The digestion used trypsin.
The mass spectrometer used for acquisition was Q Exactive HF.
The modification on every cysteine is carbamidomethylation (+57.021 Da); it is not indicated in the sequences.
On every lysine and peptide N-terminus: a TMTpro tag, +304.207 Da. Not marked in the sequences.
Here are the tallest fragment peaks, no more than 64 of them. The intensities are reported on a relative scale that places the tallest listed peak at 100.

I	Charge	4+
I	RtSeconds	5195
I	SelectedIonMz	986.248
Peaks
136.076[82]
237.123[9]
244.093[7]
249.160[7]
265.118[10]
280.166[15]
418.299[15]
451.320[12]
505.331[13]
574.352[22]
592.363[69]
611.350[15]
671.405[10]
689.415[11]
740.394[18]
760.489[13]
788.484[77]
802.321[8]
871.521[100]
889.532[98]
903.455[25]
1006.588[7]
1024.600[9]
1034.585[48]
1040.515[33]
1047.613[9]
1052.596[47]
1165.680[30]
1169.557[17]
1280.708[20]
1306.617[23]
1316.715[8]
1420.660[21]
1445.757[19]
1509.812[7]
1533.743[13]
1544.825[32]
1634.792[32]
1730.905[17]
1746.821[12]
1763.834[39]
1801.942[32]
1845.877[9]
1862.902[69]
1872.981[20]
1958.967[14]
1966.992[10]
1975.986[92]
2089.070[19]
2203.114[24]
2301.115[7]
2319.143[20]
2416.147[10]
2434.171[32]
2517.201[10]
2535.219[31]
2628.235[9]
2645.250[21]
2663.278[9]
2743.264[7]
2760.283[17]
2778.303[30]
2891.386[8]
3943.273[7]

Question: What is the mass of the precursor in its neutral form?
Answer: That works out to 3940.963 Da: (m/z − 1.00728) × 4.

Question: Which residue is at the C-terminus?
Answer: That is lysine (K).

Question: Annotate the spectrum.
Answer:
451.320 y1 +K
611.350 y2 +C
740.394 y3 +E
903.455 y4 +Y
1040.515 y5 +H
1169.557 y6 +E
1306.617 y7 +H
1420.660 y8 +N
1533.743 y9 +L
1634.792 y10 +T
1763.834 y11 +E
1862.902 y12 +V
1975.986 y13 +I
2089.070 y14 +I
2203.114 y15 +N
418.299 b1 +L
505.331 b2 +S
592.363 b3 +S
689.415 b4 +P
788.484 b5 +V
889.532 b6 +T
1052.596 b7 +Y
1165.680 b8 +I
1280.708 b9 +D
1509.812 b11 +QT
1966.992 b15
1746.821 y11-NH3
1845.877 y12-NH3
1958.967 y13-NH3
2301.115 y16-NH3
2416.147 y17-NH3
2517.201 y18-NH3
2645.250 y19-NH3
2760.283 y20-NH3
574.352 b3-H2O
671.405 b4-H2O
871.521 b6-H2O
1034.585 b7-H2O
760.489 a5
1024.600 a7
237.123 internal TY-CO
244.093 internal DQ
265.118 internal TY
136.076 imm(Y)

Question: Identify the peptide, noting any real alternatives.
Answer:
  LSSPVTYIDQTDDNIIVETLNHEHYECK: secure

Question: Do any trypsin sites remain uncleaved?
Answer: Zero missed sites.

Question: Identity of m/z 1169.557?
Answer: The peak at m/z 1169.557 is the ion y6, which here means the last 6 residues (EHYECK), charge 1+.

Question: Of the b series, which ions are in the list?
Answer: b1, b2, b3, b4, b5, b6, b7, b8, b9, b11 and b15.

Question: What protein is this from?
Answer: Amine oxidase [flavin-containing] A (Maoa, P21396), residues 240 to 267.